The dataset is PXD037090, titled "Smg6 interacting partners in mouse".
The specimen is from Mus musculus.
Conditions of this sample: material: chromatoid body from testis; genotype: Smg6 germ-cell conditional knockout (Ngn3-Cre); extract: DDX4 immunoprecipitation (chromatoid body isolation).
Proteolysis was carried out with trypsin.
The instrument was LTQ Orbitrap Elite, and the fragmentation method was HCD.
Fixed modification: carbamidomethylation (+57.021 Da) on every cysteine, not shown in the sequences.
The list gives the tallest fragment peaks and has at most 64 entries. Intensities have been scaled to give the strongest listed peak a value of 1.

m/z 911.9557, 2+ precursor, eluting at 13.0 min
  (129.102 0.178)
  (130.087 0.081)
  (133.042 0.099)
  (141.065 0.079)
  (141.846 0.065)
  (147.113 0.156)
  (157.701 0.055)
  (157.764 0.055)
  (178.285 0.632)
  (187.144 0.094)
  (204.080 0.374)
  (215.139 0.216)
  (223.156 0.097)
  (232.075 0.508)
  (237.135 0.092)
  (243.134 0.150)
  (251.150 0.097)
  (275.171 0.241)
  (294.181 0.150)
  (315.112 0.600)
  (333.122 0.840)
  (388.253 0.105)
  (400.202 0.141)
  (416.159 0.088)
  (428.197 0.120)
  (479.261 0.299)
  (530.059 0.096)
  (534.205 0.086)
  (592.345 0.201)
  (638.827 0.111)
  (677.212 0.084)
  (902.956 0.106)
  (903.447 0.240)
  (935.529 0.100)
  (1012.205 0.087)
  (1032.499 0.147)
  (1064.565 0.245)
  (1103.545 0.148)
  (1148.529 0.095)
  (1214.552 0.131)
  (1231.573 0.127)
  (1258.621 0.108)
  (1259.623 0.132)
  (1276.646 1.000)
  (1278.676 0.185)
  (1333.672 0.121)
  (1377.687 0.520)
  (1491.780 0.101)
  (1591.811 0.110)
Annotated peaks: 1276.646 is y10, 333.122 is b3, 315.112 is b3-H2O, 1377.687 is y11, 232.075 is b2, 204.080 is a2, 1064.565 is y8, 903.447 is precursor-NH3++, 215.139 is TI internal, 129.102 is y1-H2O, 147.113 is y1, 294.181 is y2, 1259.623 is y10-NH3, 428.197 is b4-H2O, 638.827 is y10++, 1591.811 is y13, 1258.621 is y10-H2O, 902.956 is precursor-H2O++, 935.529 is y7, 133.042 is a1, 187.144 is TI-CO internal, 130.087 is y1-NH3
Peptide call: CATITPDEKRVEEFK (99%)
Molecular formula: C78H127N21O27S | Calculated mass: 1821.8931 Da | Bonds covered: 8 of 14 | Protein: Isocitrate dehydrogenase [NADP] cytoplasmic (Idh1, O88844) | Protein positions: 73-87 | Taxon: Mus musculus | Neutral mass: 1821.897 Da | Order taken from the database: C1-A2, P6-D7, K9-E13
Likely also present: EIVHIQAGQCGNQIGAK/2 at m/z 911.97, with 243.134 is b2, 275.171 is y3, 388.253 is y4, 479.261 is b4, 592.345 is b5, 1231.573 is y12